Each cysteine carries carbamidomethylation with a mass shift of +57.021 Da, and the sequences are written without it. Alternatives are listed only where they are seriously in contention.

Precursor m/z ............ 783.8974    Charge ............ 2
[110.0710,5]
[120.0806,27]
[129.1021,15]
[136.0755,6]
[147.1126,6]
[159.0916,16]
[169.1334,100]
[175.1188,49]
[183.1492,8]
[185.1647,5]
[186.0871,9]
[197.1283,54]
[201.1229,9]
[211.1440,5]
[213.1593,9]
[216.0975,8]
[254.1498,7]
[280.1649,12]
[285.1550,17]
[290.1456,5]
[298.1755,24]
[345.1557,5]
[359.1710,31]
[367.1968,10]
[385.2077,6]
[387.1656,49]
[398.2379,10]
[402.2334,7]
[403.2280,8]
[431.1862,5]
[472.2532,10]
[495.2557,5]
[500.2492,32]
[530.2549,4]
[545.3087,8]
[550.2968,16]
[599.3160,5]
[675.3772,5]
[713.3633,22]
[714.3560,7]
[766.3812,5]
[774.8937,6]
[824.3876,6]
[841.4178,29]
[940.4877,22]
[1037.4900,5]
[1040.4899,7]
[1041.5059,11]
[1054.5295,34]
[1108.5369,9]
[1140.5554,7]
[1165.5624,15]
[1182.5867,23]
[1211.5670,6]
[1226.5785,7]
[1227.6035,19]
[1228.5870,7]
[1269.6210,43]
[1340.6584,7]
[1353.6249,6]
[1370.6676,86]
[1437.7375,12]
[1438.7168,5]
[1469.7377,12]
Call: PVTSQNVQYFLDR
Reliability: firm
Other contenders: -
Mods: none
Formula: C70H107N19O22
Theoretical neutral mass: 1565.7838 Da
Protein: [Pyruvate dehydrogenase (acetyl-transferring)] kinase isozyme 1, mitochondrial (PDK1, Q15118)
Protein positions: 171-183
Species: Homo sapiens
Observed mass: 1565.780 Da
Order taken from the database: none
Labelled peaks: a2 (169.1334), y11 (1370.6676), b2 (197.1283), y1 (175.1188), y10 (1269.6210), y8 (1054.5295), y6 (841.4178), immonium F (120.0806), b3 (298.1755), y9 (1182.5867), y5 (713.3633), y7 (940.4877), y4 (550.2968), y9-NH3 (1165.5624), y12 (1469.7377), b3-H2O (280.1649), b4-H2O (367.1968), internal-VT (201.1229), internal-SQ (216.0975), y3 (403.2280), parent-H2O 2+ (774.8937), y6-NH3 (824.3876), b4 (385.2077), immonium Y (136.0755), y2 (290.1456), internal-TSQN (431.1862), b5-H2O (495.2557)

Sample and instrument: Sample: Homo sapiens. The sample: clinical group: histologically normal; time: adult; material: retina; extract: basic reversed-phase peptide fractionation; method: basic reversed-phase fractionation, LTQ Orbitrap Elite; fraction: 14. Ions fragmented via HCD.